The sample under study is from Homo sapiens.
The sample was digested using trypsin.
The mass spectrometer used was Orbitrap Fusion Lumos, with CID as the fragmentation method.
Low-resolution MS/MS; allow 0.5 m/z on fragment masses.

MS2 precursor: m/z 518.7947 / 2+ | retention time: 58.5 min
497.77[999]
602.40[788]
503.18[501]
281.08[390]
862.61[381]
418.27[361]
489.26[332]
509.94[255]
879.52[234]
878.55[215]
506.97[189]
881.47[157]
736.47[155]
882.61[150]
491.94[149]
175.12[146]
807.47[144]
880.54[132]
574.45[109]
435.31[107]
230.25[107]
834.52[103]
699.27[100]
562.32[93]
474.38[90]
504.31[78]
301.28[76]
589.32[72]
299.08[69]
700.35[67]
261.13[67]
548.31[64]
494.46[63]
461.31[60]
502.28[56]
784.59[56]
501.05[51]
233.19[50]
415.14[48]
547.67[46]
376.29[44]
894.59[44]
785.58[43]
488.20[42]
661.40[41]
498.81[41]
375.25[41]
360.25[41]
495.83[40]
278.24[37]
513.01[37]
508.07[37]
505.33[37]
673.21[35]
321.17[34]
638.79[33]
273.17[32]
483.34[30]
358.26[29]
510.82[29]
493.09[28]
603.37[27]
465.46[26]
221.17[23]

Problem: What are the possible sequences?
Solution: [+229.1629]-AGMIPYR
Match confidence: 98%

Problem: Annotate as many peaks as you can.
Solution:
175.12 → y1
273.17 → a1
301.28 → b1
321.17 → y2-NH3
358.26 → b2
418.27 → y3-NH3
435.31 → y3
461.31 → a3
489.26 → b3
509.94 → precursor-H2O^2
548.31 → y4
574.45 → a4
602.40 → b4
603.37 → b4 isotope
661.40 → y5-H2O
736.47 → y6
834.52 → a6
862.61 → b6